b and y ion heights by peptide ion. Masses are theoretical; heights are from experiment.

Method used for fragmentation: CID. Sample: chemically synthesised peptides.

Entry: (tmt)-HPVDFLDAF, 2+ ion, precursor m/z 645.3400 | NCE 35
[237.123 2] [y2] [339.692 4] [b4++]
[352.150 1] [y3] [367.229 5] [b1]
[465.234 1] [y4] [469.768 8] [b6++]
[527.282 100] [b7++] [562.801 81] [b8++]
[563.350 23] [b3] [612.303 3] [y5]
[678.377 4] [b4] [825.446 6] [b5]
[826.398 2] [y7] [923.451 3] [y8]
[938.530 9] [b6] [1053.557 3] [b7]
[1124.594 1] [b8]

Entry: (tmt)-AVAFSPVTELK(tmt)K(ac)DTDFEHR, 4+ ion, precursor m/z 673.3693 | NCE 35
[268.793 2] [y6+++] [294.648 5] [y4++]
[301.207 7] [b1] [312.178 7] [y2]
[352.162 3] [y5++] [400.276 11] [b2]
[402.685 21] [y6++] [441.220 8] [y3]
[460.199 6] [y7++] [471.313 23] [b3]
[482.923 3] [y9+++] [520.617 9] [y10+++]
[545.252 13] [y8++] [563.632 16] [y11+++]
[588.289 14] [y4] [591.362 28] [b12+++]
[597.314 25] [y12+++] [618.381 47] [b4]
[629.705 19] [b13+++] [630.337 47] [y13+++]
[662.688 17] [y14+++] [663.387 86] [b14+++]
[701.729 5] [b15+++] [703.316 14] [y5]
[705.413 93] [b5] [723.881 48] [y9++]
[740.721 5] [y16+++] [750.752 6] [b16+++]
[764.401 1] [y17+++] [780.423 32] [y10++]
[801.487 31] [b11++] [802.466 15] [b6]
[804.363 32] [y6] [839.453 5] [b18+++]
[844.944 46] [y11++] [886.540 9] [b12++]
[895.468 100] [y12++] [901.534 19] [b7]
[919.390 28] [y7] [944.053 21] [b13++]
[945.002 23] [y13++] [993.528 29] [y14++]
[994.577 20] [b14++] [1002.582 3] [b8]
[1052.091 3] [b15++] [1089.496 13] [y8]
[1131.625 3] [b9] [1190.146 9] [b17++]

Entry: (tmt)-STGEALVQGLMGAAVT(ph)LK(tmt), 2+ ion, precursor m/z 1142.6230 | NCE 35
[376.276 56] [y1] [418.250 4] [b2]
[475.271 18] [b3] [489.360 24] [y2]
[604.314 33] [b4] [606.835 4] [y9++]
[635.346 4] [y10++] [670.374 13] [y3]
[675.351 20] [b5] [699.375 9] [y11++]
[769.442 16] [y4] [788.435 27] [b6]
[805.451 16] [y13++] [840.479 60] [y5]
[840.970 27] [y14++] [887.504 47] [b7]
[905.491 11] [y15++] [911.516 16] [y6]
[934.002 22] [y16++] [968.538 16] [y7]
[984.526 36] [y17++] [1015.562 67] [b8]
[1072.584 33] [b9] [1099.578 100] [y8]
[1185.668 36] [b10] [1212.662 9] [y9]
[1269.684 20] [y10] [1316.708 29] [b11]
[1373.730 7] [b12] [1444.767 40] [b13]
[1496.811 13] [y12] [1515.804 13] [b14]
[1609.895 2] [y13] [1614.872 24] [b15]
[1680.932 20] [y14] [1795.886 9] [b16]
[1809.975 16] [y15] [1908.970 18] [b17]

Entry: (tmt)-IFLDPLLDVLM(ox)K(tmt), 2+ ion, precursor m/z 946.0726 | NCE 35
[343.254 5] [b1] [376.276 12] [y1]
[482.291 3] [y6++] [490.323 8] [b2]
[523.311 3] [y2] [538.833 3] [y7++]
[587.359 8] [y8++] [603.407 18] [b3]
[636.395 4] [y3] [644.873 2] [y9++]
[701.415 6] [y10++] [718.434 74] [b4]
[735.464 17] [y4] [774.949 11] [y11++]
[815.486 13] [b5] [850.491 8] [y5]
[928.570 100] [b6] [963.575 4] [y6]
[1041.655 2] [b7] [1156.682 10] [b8]
[1173.711 52] [y8] [1288.738 5] [y9]
[1368.834 3] [b10] [1515.869 2] [b11]
[1548.891 3] [y11]

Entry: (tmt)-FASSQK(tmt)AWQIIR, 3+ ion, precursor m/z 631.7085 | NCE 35
[288.203 3] [y2] [358.216 1] [y5++]
[377.239 9] [b1] [401.287 4] [y3]
[448.276 6] [b2] [529.346 6] [y4]
[535.308 5] [b3] [554.332 28] [b6++]
[572.364 6] [y7++] [589.850 48] [b7++]
[622.340 3] [b4] [636.393 4] [y8++]
[679.909 6] [y9++] [682.890 35] [b8++]
[715.425 9] [y5] [723.425 14] [y10++]
[746.919 100] [b9++] [750.398 5] [b5]
[786.462 6] [y6] [803.461 48] [b10++]
[860.003 33] [b11++]